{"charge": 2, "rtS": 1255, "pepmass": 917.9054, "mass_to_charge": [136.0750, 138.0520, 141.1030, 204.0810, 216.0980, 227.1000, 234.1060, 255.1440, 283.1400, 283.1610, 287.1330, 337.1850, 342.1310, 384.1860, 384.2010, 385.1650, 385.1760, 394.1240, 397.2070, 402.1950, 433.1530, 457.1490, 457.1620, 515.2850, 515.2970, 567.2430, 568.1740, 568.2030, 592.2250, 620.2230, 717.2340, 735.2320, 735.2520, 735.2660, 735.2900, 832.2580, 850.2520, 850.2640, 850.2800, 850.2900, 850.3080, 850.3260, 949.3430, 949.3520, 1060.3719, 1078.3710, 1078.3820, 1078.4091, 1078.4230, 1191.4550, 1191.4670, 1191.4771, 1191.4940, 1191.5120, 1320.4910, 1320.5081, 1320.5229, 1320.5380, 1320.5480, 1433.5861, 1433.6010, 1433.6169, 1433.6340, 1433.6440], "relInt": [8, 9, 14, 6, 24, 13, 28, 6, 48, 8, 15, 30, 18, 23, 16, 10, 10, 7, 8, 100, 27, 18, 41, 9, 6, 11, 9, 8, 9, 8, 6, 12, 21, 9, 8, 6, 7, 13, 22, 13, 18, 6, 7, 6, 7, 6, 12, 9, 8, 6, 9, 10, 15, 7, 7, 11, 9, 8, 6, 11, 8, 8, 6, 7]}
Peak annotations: 234.1060 y2; 402.1950 y4; 515.2850 y5; 1191.4670 b10; 1320.5081 b11; 1433.6010 b12; 216.0980 y2-H2O; 287.1330 y3-H2O; 384.1860 y4-H2O; 385.1760 y4-NH3; 283.1400 PAN internal; 342.1310 PED internal; 394.1240 DDY internal; 620.2230 PEDDY internal; 136.0750 immonium Y
Best match: IEPEDDYDDVEIPANT - probable, 90%
Theoretical neutral mass: 1833.7792 Da
Mass error: +9.3 ppm
Explained intensity: 37%
Bond coverage: 4 of 15
Protein: SLP adapter and CSK-interacting membrane protein (SCIMP, Q6UWF3)
Species: Homo sapiens
Order not fixed by the main ion series: I1-V10, P13-A14, N15-T16

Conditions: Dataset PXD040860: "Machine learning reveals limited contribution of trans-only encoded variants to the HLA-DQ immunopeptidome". Sample organism: Homo sapiens. Sample details: run type: fraction series; strain: IHW09004; material: HLA-homozygous B lymphoblastoid cells; medium: RPMI with 15% fetal bovine serum and sodium pyruvate; extract: HLA-DQ-bound peptides (SPVL3 antibody affinity eluate); fraction: RP-HPLC fraction 21. A protease was not used on the sample before the peptides were measured. Run on TripleTOF 5600.